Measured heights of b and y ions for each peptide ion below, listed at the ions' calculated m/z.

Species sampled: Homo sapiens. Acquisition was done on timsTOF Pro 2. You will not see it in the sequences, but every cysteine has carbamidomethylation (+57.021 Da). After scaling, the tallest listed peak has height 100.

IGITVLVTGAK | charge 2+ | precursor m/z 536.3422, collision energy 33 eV
218.150 | 15 "y2"; 275.171 | 16 "y3"; 284.197 | 2 "b3"; 376.219 | 48 "y4"; 385.245 | 10 "b4"; 475.287 | 36 "y5"; 484.313 | 19 "b5"; 588.372 | 50 "y6"
597.397 | 6 "b6"; 687.440 | 100 "y7"; 788.488 | 93 "y8"; 797.513 | 10 "b8"; 901.572 | 16 "y9"; 958.593 | 87 "y10"

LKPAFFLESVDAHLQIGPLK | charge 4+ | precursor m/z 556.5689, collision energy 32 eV
242.186 | 80 "b2"; 328.211 | 57 "y6^2"; 414.271 | 79 "y4"; 488.801 | 38 "y9^2"; 527.355 | 34 "y5"; 546.314 | 88 "y10^2"; 557.345 | 43 "b5"; 639.364 | 77 "y12^2"
655.414 | 59 "y6"; 703.886 | 100 "y13^2"; 704.413 | 54 "b6"; 760.428 | 38 "y14^2"; 768.498 | 33 "y7"; 817.497 | 64 "b7"; 905.499 | 7 "b16^2"; 905.557 | 21 "y8"
907.496 | 44 "y16^2"; 946.540 | 65 "b8"; 976.594 | 78 "y9"; 1091.621 | 21 "y10"; 1190.689 | 25 "y11"; 1696.906 | 7 "b15"

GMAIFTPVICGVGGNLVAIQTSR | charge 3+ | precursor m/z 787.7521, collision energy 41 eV
260.106 | 36 "b3"; 262.151 | 26 "y2"; 363.199 | 48 "y3"; 373.190 | 26 "b4"; 491.257 | 42 "y4"; 501.291 | 19 "y9^2"; 520.259 | 17 "b5"; 558.312 | 25 "y11^2"
604.341 | 26 "y5"; 621.307 | 55 "b6"; 675.378 | 84 "y6"; 716.372 | 14 "y14^2"; 718.359 | 26 "b7"; 772.914 | 10 "y15^2"; 774.447 | 100 "y7"; 817.428 | 16 "b8"
822.448 | 10 "y16^2"; 870.975 | 26 "y17^2"; 887.531 | 11 "y8"; 921.499 | 19 "y18^2"; 930.512 | 14 "b9"; 1001.574 | 10 "y9"; 1058.595 | 23 "y10"; 1090.542 | 14 "b10"
1115.617 | 24 "y11"; 1147.564 | 19 "b11"; 1214.685 | 18 "y12"; 1246.632 | 15 "b12"; 1271.707 | 24 "y13"; 1360.675 | 20 "b14"; 1431.737 | 17 "y14"; 1474.718 | 12 "b15"
1544.821 | 7 "y15"

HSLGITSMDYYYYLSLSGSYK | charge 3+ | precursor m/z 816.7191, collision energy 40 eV
310.176 | 37 "y2"; 395.204 | 30 "b4"; 397.208 | 40 "y3"; 454.230 | 45 "y4"; 508.288 | 19 "b5"; 541.262 | 56 "y5"; 553.253 | 13 "b10^2"; 609.336 | 34 "b6"
634.784 | 26 "b11^2"; 654.346 | 28 "y6"; 696.367 | 44 "b7"; 716.316 | 64 "b12^2"; 741.378 | 100 "y7"; 811.375 | 33 "y13^2"; 827.408 | 32 "b8"; 854.462 | 34 "y8"
942.435 | 86 "b9"; 954.448 | 57 "b16^2"; 1017.525 | 67 "y9"; 1105.498 | 20 "b10"; 1180.589 | 42 "y10"; 1268.562 | 22 "b11"; 1343.652 | 29 "y11"; 1431.625 | 23 "b12"